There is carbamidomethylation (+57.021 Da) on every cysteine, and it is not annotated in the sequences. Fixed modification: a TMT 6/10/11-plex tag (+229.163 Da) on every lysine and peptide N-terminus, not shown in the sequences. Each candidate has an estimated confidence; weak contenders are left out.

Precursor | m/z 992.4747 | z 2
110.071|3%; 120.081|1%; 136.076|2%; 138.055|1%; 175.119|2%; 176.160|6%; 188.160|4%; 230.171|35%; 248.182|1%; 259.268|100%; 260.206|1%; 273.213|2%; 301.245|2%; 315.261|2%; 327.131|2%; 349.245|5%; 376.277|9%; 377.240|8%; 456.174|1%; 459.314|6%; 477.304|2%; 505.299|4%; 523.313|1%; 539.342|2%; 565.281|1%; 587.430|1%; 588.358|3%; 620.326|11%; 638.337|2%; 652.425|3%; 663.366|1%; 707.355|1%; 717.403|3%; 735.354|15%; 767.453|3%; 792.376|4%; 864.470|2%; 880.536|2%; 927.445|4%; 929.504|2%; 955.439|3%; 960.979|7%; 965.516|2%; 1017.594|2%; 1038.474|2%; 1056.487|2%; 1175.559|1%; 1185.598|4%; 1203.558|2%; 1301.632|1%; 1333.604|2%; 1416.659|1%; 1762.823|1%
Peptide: FQDN[Deamidated]GYTFEEM[Oxidation]K
Chance of being right: 0.99
Lower-ranked matches: none found
Modified residues: deamidation on N4 and oxidation on M11 | Matched intensity: 45% | Cleavages seen: 10 of 11 | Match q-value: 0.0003 | Protein's organism: Bacillus subtilis | Precursor neutral mass: 1982.935 Da | Order not shown by the fragments: none
Peak labels: 376.277 (y1); 523.313 (y2); 377.240 (b1); 505.299 (b2); 620.326 (b3); 735.354 (b4); 792.376 (b5); 955.439 (b6); 1056.487 (b7); 1203.558 (b8); 459.314 (y2-64); 588.358 (y3-64); 717.403 (y4-64); 864.470 (y5-64); 965.516 (y6-64); 1175.559 (y7-17); 1185.598 (y8-64); 1038.474 (b7-18); 349.245 (a1); 477.304 (a2); 707.355 (a4); 927.445 (a6); 120.081 (immonium F); 136.076 (immonium Y); 230.171 (cleaved tag)

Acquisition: The biological material was derived from Bacillus subtilis PY79. Experimental condition: strain: PY79; material: mature spores; extract: high pH reversed-phase peptide fraction; fraction: 1. Protein cleavage by trypsin. The peptides were measured on Orbitrap Fusion.